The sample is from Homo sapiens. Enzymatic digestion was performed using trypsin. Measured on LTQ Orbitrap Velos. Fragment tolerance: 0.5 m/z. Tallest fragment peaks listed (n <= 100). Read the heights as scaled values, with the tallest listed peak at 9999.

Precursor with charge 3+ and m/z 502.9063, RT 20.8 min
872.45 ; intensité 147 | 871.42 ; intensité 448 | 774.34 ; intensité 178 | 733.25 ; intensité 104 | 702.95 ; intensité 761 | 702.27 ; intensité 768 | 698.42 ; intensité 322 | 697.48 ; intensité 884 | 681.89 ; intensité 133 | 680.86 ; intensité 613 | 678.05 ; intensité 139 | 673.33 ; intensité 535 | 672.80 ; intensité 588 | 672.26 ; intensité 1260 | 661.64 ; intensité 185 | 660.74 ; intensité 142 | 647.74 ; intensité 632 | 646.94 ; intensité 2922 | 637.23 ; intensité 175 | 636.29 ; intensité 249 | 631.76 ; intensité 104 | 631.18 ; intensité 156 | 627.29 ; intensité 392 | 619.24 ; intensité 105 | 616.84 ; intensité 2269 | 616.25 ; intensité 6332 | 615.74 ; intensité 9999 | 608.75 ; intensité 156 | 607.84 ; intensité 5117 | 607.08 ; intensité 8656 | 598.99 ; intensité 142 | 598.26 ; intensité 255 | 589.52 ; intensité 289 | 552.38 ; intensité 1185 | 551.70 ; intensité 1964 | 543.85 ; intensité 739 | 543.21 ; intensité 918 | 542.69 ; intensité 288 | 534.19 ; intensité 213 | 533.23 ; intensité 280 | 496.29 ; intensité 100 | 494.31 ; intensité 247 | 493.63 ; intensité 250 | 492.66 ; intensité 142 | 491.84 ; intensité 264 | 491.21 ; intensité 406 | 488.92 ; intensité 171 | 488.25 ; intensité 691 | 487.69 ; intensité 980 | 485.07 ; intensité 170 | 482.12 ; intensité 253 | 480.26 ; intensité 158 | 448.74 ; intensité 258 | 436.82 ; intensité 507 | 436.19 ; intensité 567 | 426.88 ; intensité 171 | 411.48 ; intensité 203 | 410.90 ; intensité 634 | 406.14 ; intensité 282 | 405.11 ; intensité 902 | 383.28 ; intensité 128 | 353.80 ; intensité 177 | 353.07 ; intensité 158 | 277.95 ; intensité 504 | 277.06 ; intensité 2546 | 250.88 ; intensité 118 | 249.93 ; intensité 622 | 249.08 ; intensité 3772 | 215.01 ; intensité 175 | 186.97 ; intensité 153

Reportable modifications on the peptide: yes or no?
No, none to report.

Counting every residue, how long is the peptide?
It has 12 residues.

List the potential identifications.
YLQQCPFEDHVK (confidence 0.99)

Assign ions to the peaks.
a2 (249.08), b2 (277.06), b3 (405.11), b3 isotope (406.14), y7^2 (436.19), y8^2 (487.69), b4 (533.23), y9-NH3^2 or y9-H2O^2 (543.21), y9^2 (551.70), y10^2 (615.74), y5 (627.29), b5 (636.29), b11^2 (680.86), y7 (871.42), y7 isotope (872.45)

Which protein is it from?
Albumin (ALB, P02768), residues 54 to 65.

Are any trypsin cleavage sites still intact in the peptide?
None present.